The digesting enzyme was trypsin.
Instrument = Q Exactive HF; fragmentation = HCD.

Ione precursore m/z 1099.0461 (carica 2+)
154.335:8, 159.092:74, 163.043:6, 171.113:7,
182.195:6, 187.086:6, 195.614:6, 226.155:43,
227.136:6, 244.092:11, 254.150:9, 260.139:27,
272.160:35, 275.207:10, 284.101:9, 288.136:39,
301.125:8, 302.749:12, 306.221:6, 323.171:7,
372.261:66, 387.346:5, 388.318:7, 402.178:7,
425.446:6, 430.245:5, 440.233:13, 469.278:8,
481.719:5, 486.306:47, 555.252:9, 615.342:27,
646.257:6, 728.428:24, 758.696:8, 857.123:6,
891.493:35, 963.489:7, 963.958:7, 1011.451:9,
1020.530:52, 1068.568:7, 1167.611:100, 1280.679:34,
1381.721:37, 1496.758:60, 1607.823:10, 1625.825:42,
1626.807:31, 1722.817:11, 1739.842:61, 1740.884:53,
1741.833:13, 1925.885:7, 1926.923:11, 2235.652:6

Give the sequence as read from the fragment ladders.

A precursor at m/z 1099.0461 with charge 2+ means a neutral mass of 2196.078 Da.

y series from the C-terminal end, starting value H2O + H+ (19.018):
y2 275.207: +256.189 = a gap consistent with K + K
y3 372.261: +97.054 = P
y4 486.306: +114.045 = N
y5 615.342: +129.036 = E
y6 728.428: +113.086 = L/I
y7 891.493: +163.065 = Y
y8 1020.530: +129.037 = E
y9 1167.611: +147.081 = F
y10 1280.679: +113.068 = L/I
y11 1381.721: +101.042 = T
y12 1496.758: +115.037 = D
y14 1739.842: +243.084 = possibly D + Q, or E + N, or G + W (order not shown)
Step from the last y ion to MH+: 457.24 = unidentified residues

Start at 1.007 (a proton) and follow the b series from the N-terminus:
b2 171.113: +170.106 = possibly A + V, or G + L/I (order not shown)
b3 272.160: +101.047 = T

Joining the ladders at b 272.160 and y 1739.842: 186.09 = W

Together the steps give [gap 170.106]TW[gap 243.084]DTLFEYLENP[gap 256.189], with each open stretch written as its mass. L is written for L/I.

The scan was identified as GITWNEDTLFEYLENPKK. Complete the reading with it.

GI weighs 170.106, for the gap of 170.106.
NE weighs 243.086, for the gap of 243.084.
KK weighs 256.190, for the gap of 256.189.
Whole peptide: calculated 2196.074 Da, measured 2196.078.

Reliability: 99%
Assignments: 159.09 imm W | 171.11 b2 | 226.16 internal PK | 244.09 internal NE | 254.15 b3-H2O | 260.14 internal TW-CO | 272.16 b3 | 275.21 y2 | 288.14 internal TW | 372.26 y3 | 402.18 internal TWN | 440.23 b4-H2O | 469.28 y4-NH3 | 486.31 y4 | 555.25 b5-NH3 | 615.34 y5 | 728.43 y6 | 891.49 y7 | 1020.53 y8 | 1167.61 y9 | 1280.68 y10 | 1381.72 y11 | 1496.76 y12 | 1625.83 y13 | 1722.82 y14-NH3 | 1739.84 y14